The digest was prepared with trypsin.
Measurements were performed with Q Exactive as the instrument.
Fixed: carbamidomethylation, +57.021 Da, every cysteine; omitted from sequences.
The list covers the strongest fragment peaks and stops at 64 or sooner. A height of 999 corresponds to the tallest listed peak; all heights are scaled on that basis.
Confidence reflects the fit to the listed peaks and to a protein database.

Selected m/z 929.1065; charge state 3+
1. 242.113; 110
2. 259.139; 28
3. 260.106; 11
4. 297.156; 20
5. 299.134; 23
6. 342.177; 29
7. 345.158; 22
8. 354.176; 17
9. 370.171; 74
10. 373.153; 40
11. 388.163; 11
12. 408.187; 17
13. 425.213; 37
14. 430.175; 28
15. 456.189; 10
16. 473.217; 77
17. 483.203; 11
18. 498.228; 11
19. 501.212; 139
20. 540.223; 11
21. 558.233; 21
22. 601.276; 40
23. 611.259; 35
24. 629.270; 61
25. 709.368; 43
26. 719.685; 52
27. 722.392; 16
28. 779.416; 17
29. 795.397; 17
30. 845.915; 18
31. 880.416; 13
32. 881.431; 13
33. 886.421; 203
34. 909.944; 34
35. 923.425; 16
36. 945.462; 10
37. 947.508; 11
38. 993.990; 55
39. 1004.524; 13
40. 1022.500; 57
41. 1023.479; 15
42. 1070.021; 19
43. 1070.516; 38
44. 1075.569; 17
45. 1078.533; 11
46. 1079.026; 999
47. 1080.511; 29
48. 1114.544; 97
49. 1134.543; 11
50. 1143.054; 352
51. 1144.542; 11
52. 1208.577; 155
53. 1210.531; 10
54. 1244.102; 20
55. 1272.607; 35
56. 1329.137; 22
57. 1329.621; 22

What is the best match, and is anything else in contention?
GAP(+15.99)GAMGAP(+15.99)GPAGATGDRGEAGPAGPAGPAGPR, 90%

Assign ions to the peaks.
- b3, 242.113
- internal GAM, 260.106
- internal PAGA, 297.156
- b4, 299.134
- a5, 342.177
- b5, 370.171
- internal P(+15.99)GAM, 373.153
- internal P(+15.99)GAMG, 430.175
- a6, 473.217
- b6-H2O, 483.203
- b6, 501.212
- b7-H2O, 540.223
- b7, 558.233
- a8, 601.276
- b8-H2O, 611.259
- b8, 629.270
- y16 2+, 709.368
- y8, 722.392
- y9, 779.416
- y18 2+, 795.397
- y19 2+, 845.915
- y20 2+, 881.431
- y31 3+, 886.421
- y21 2+, 909.944
- precursor-NH3 3+, 923.425
- y22 2+, 945.462
- y11, 947.508
- y23 2+, 993.990
- y12, 1004.524
- y24 2+, 1022.500
- y25-H2O 2+, 1070.021
- y25-NH3 2+, 1070.516
- y13, 1075.569
- y25 2+, 1079.026
- y26 2+, 1114.544
- y27-NH3 2+, 1134.543
- y27 2+, 1143.054
- y28 2+, 1208.577
- y29 2+, 1244.102
- y30 2+, 1272.607
- y31 2+, 1329.137